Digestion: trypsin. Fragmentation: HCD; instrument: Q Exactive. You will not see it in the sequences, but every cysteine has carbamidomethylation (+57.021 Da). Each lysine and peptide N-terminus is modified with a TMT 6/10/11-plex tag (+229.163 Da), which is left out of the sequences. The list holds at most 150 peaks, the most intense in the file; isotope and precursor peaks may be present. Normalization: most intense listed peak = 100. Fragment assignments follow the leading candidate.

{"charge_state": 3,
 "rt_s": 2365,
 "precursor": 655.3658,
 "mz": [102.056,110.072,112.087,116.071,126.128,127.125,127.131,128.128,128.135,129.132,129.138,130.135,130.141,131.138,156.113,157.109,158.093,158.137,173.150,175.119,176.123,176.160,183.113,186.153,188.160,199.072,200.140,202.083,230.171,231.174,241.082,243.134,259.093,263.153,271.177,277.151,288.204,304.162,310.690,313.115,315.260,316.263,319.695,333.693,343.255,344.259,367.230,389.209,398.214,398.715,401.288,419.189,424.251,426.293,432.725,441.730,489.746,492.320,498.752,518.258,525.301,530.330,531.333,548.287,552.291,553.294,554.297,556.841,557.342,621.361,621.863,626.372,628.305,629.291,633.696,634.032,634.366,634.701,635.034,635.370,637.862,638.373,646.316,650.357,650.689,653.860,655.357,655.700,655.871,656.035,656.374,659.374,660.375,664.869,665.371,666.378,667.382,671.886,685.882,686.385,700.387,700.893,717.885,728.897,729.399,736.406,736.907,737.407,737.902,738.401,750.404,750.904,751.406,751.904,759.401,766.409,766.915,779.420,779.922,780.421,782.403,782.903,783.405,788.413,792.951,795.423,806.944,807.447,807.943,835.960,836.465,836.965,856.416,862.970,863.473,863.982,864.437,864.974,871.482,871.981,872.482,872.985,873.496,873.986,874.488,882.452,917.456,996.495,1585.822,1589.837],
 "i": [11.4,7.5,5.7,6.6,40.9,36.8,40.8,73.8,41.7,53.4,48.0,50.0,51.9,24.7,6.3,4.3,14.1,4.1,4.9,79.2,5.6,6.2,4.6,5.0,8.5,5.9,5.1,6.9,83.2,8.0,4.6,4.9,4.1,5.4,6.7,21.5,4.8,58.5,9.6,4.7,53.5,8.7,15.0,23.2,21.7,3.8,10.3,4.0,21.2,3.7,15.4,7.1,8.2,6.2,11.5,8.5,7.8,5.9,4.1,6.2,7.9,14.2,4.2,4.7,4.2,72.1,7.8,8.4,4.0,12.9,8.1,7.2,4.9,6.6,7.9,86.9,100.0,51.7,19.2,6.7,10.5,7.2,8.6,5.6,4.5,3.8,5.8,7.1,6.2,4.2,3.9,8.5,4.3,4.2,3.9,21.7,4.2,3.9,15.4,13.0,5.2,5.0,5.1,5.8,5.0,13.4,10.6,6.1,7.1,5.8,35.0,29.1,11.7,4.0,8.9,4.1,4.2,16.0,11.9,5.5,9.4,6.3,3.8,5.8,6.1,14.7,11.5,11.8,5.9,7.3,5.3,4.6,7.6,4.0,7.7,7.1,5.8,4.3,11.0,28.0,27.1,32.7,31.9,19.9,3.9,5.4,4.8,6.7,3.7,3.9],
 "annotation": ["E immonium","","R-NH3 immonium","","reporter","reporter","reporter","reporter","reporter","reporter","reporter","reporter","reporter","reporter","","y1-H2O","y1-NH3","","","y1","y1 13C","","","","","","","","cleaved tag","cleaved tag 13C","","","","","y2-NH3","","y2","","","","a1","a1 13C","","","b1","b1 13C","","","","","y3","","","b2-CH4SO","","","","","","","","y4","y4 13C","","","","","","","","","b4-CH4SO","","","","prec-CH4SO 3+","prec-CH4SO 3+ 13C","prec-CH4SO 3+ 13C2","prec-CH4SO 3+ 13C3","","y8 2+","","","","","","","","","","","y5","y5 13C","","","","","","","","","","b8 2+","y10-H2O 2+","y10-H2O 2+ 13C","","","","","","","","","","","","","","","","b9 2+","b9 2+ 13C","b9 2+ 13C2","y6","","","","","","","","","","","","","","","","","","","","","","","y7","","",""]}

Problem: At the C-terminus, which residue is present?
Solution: Arginine, R.

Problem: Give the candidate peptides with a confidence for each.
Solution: IM(ox)AEKEEEELLR
P(correct): 99%
Other contenders: nothing close

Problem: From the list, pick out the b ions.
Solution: b1, b8 and b9.